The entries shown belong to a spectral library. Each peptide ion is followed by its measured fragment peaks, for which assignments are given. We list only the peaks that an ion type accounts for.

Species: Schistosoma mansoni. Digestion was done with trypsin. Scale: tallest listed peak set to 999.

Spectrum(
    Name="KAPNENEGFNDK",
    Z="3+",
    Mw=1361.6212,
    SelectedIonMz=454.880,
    peaks=[(101.108, 32, "a1+"), (102.055, 226, "immonium E"), (120.081, 223, "immonium F"), (129.102, 999, "y1-H2O+"), (130.086, 129, "y1-NH3+"), (147.113, 160, "y1+"), (262.139, 91, "y2+"), (359.158, 56, "y3-NH3+"), (376.183, 156, "y3+"), (411.237, 38, "b4+"), (523.251, 130, "y4+"), (540.283, 40, "b5+"), (580.274, 299, "y5+")]
)
How sure: almost certain